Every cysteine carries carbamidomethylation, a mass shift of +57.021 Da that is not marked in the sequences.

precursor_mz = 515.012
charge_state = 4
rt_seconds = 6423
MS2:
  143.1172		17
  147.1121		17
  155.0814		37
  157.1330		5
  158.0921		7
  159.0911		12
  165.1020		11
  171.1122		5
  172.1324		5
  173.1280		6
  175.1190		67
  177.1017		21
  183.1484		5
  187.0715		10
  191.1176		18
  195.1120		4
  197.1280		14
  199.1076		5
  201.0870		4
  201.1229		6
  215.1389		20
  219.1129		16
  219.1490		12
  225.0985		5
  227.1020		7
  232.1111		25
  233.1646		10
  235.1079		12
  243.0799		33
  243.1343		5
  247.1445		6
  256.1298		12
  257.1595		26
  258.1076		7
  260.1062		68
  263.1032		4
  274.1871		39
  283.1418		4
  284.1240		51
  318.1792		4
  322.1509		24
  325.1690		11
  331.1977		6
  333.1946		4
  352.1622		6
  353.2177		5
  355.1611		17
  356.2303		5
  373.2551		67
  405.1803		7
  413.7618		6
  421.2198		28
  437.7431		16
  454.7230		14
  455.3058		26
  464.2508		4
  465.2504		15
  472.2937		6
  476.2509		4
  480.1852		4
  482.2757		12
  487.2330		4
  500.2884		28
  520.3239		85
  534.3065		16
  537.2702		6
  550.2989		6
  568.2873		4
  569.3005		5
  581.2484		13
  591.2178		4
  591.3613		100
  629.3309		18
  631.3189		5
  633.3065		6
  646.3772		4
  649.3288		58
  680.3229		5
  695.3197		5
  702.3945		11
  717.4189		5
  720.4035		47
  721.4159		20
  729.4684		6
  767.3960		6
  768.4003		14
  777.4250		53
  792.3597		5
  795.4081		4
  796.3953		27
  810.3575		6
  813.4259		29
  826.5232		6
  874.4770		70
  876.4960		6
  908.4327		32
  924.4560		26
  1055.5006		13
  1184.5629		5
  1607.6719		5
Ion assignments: 175.12: y_1, 274.19: y_2, 373.26: y_3, 520.32: y_4, 591.36: y_5, 720.40: y_6, 777.43: y_7, 874.48: y_8, 437.74: y_8 2+, 260.11: b_2, 581.25: b_5, 680.32: b_6, 908.43: b_8, 454.72: b_8 2+, 1055.50: b_9, 158.09: y_1-NH3, 257.16: y_2-NH3, 356.23: y_3-NH3, 702.39: y_6-H2O, 232.11: a_2, 155.08: int(PG), 187.07: int(GE), 191.12: int(AF-CO), 201.09: int(EA), 219.11: int(AF), 219.15: int(FV-CO), 225.10: int(SH), 235.11: int(DF-CO), 247.14: int(FV), 258.11: int(GEA), 263.10: int(DF), 283.14: int(QPG), 284.12: int(PGE), 318.18: int(AFV), 322.15: int(PSH), 355.16: int(PGEA), 421.22: int(PSHV), 534.31: int(PSHVL), 649.33: int(PSHVLD)
Peptide call: VCPSHVLDFQPGEAFVVR (very strong)
Modifications: only the fixed ones; Calculated monoisotopic mass: 2056.0200 Da; Intensity explained: 65%; Backbone bonds with an ion: 13 of 17; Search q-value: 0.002; Residues whose order the peaks leave open: V1-C2, P3-H5, L7-D8

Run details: Organism: Glycine max. Conditions of this sample: material: leaf; setting: growth chamber, vermiculite; time: 28 days after planting. Proteolysis was carried out with trypsin. Note that the instrument was Q Exactive HF.